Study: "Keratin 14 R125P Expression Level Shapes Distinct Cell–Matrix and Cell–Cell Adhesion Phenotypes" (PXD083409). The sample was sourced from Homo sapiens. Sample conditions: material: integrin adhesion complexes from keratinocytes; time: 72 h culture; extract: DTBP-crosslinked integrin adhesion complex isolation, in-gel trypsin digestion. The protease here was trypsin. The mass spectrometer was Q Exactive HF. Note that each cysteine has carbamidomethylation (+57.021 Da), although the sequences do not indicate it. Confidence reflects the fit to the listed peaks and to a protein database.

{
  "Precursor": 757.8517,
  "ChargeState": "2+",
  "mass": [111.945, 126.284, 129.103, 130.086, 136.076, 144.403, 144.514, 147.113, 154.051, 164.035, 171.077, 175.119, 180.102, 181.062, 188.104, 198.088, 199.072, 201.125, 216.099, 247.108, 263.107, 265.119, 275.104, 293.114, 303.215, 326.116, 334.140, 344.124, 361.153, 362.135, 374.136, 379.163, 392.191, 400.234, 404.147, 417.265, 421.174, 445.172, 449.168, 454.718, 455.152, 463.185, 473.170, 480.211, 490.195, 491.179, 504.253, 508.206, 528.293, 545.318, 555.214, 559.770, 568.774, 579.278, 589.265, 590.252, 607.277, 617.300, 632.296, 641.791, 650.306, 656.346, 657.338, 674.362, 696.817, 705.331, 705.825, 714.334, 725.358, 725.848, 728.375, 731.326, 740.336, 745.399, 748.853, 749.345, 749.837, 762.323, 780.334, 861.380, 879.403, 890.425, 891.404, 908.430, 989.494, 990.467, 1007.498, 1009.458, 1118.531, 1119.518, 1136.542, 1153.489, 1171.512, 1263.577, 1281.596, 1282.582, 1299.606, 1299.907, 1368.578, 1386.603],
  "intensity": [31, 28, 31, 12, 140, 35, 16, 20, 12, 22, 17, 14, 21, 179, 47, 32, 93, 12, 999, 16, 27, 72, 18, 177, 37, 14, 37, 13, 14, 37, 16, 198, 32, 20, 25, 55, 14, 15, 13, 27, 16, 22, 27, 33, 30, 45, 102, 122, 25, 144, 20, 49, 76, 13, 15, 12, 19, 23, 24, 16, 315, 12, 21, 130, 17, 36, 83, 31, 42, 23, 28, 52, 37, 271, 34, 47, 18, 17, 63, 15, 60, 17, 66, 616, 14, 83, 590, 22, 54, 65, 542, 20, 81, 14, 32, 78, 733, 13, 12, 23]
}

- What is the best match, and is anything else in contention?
  SQYEVM[Dioxidation]AEQNRK
Conf.: 90%
Also possible: -

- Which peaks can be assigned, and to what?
  m/z 129.103: y1-H2O+
m/z 130.086: y1-NH3+
m/z 136.076: imm Y
m/z 147.113: y1+
m/z 188.104: a2+
m/z 198.088: b2-H2O+
m/z 199.072: b2-NH3+
m/z 216.099: b2+
m/z 263.107: VM[Dioxidation] internal
m/z 265.119: YE-CO internal
m/z 275.104: YE-H2O internal
m/z 293.114: YE internal
m/z 303.215: y2+
m/z 361.153: b3-H2O+
m/z 362.135: b3-NH3+
m/z 379.163: b3+
m/z 400.234: y3-NH3+
m/z 421.174: QYE internal
m/z 454.718: y7++
m/z 463.185: EVM[Dioxidation]A internal
m/z 480.211: a4+
m/z 490.195: b4-H2O+
m/z 491.179: b4-NH3+
m/z 504.253: y8++
m/z 508.206: b4+
m/z 528.293: y4-NH3+
m/z 545.318: y4+
m/z 555.214: YEVM[Dioxidation] internal
m/z 559.770: y9-H2O++
m/z 568.774: y9++
m/z 579.278: a5+
m/z 589.265: b5-H2O+
m/z 590.252: b5-NH3+
m/z 607.277: b5+
m/z 641.791: y10-NH3++
m/z 650.306: y10++
m/z 656.346: y5-H2O+
m/z 657.338: y5-NH3+
m/z 674.362: y5+
m/z 705.331: y11-H2O++
m/z 705.825: y11-NH3++
m/z 714.334: y11++
m/z 728.375: y6-NH3+
m/z 745.399: y6+
m/z 748.853: prec-H2O++
m/z 749.345: prec-NH3++
m/z 890.425: y7-H2O+
m/z 891.404: y7-NH3+
m/z 908.430: y7+
m/z 989.494: y8-H2O+
m/z 990.467: y8-NH3+
m/z 1007.498: y8+
m/z 1118.531: y9-H2O+
m/z 1119.518: y9-NH3+
m/z 1136.542: y9+
m/z 1281.596: y10-H2O+
m/z 1282.582: y10-NH3+
m/z 1299.606: y10+